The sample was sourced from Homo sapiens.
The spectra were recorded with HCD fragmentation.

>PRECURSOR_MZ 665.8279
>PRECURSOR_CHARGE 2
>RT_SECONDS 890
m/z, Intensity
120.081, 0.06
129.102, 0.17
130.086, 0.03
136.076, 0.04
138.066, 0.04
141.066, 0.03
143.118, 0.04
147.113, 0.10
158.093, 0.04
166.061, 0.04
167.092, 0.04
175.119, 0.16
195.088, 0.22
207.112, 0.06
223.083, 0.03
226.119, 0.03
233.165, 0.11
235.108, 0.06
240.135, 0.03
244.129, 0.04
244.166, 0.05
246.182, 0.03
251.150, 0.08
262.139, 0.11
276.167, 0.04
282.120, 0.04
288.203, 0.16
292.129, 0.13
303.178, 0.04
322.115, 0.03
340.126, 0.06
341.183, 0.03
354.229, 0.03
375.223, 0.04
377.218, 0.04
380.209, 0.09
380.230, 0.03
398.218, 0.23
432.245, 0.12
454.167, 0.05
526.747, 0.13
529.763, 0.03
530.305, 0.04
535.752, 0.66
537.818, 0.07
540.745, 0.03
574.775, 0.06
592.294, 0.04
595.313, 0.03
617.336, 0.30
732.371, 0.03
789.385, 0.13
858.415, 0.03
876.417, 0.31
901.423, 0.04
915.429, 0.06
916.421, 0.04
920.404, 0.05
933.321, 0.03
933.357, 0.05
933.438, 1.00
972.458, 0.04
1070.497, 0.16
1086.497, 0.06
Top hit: FLHGSGDSGQGLR
Confidence in the match: 99%
Mods: none; Formula: C56H87N19O19; Monoisotopic mass: 1329.6426 Da; Protein: Lysophospholipase-like protein 1 (LYPLAL1, Q5VWZ2); Residues the ladder does not order: G6-D7, G9-G11
Interpreted peaks:
- 933.438: y10
- 535.752: y11++
- 876.417: y9
- 617.336: y6
- 398.218: b3
- 195.088: internal HG
- 288.203: y2
- 1070.497: y11
- 175.119: y1
- 789.385: y8
- 526.747: y11-H2O++
- 233.165: a2
- 380.209: b3-H2O
- 251.150: internal LH
- 915.429: y10-H2O
- 120.081: Imm-F
- 167.092: internal HG-CO
- 158.093: y1-NH3
- 592.294: y12++
- 282.120: internal HGS
- 530.305: y5